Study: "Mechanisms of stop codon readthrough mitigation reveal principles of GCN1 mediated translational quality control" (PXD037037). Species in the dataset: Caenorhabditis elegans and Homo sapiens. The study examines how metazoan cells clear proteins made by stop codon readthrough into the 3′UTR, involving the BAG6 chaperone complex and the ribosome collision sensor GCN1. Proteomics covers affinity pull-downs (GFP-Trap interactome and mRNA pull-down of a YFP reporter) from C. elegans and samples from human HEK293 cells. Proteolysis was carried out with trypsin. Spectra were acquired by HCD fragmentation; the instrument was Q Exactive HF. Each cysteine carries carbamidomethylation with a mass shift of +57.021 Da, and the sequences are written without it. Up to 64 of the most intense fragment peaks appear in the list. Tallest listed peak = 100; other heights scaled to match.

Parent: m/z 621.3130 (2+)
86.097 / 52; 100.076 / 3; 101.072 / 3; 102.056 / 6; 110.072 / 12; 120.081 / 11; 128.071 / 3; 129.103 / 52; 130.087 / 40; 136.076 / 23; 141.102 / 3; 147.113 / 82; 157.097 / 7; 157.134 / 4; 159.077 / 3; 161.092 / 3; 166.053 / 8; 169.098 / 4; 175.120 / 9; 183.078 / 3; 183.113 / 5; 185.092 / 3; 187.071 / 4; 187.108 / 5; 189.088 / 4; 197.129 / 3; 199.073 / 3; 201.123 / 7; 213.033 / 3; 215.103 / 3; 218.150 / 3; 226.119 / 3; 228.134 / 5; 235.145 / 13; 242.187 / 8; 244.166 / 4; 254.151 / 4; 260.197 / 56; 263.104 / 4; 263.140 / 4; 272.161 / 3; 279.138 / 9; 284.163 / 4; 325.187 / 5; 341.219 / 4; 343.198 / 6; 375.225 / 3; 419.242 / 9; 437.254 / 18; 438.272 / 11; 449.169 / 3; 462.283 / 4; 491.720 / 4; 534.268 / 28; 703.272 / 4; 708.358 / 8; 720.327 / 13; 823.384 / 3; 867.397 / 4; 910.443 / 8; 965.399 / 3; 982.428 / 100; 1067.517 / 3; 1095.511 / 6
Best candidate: YVRN(+0.98)GEFDIK
Confidence in the match: very strong, 99%
Chemical formula: C56H84N14O18
Precursor error: +2.1 ppm
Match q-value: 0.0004
Order not shown by the fragments: Y1-V2, G5-E6
Ions assigned: 86.097 (imm. L/I); 102.056 (imm. E); 120.081 (imm. F); 129.103 (y1-H2O); 130.087 (y1-NH3); 136.076 (imm. Y); 147.113 (y1); 159.077 (GE-CO internal); 187.071 (GE internal); 235.145 (a2); 242.187 (y2-H2O); 260.197 (y2); 263.104 (FD internal); 263.140 (b2); 375.225 (y3); 419.242 (b3); 449.169 (N(+0.98)GEF internal); 491.720 (b8++); 534.268 (b4); 708.358 (y6); 720.327 (b6); 823.384 (y7); 867.397 (b7); 965.399 (b8-NH3); 982.428 (b8); 1067.517 (a9); 1095.511 (b9)